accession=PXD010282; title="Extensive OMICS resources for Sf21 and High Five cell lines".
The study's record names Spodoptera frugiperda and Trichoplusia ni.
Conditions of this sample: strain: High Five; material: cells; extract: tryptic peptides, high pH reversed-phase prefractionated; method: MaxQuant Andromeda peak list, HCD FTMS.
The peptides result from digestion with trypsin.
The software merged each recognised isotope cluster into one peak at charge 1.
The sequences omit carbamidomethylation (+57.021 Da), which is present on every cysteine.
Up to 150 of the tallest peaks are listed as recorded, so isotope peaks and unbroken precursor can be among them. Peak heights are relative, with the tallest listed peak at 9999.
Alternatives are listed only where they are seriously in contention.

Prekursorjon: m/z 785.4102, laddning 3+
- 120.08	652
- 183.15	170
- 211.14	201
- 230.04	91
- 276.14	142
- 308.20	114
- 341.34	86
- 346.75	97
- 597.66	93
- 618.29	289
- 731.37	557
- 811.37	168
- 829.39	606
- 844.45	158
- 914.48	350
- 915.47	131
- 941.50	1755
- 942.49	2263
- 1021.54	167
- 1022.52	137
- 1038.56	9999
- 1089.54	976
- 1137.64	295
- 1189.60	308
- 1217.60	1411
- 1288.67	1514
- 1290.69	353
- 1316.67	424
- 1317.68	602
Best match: PREEVMSLFQVPPLLEENAR - 0.90
PTMs: none; Precursor error: -0.5 ppm; Bonds covered: 9 of 19; Residues whose order the peaks leave open: P1-S7, E16-R20
Explained peaks:
120.08 → Imm-F
183.15 → internal PL-CO
211.14 → internal PL
276.14 → internal FQ
308.20 → internal PPL
618.29 → y5
731.37 → y6
811.37 → b7-H2O
829.39 → b7
844.45 → y7
914.48 → a8
941.50 → y8
942.49 → b8
1021.54 → y9-NH3
1038.56 → y9
1089.54 → b9
1137.64 → y10
1189.60 → a10
1217.60 → b10
1288.67 → a11
1316.67 → b11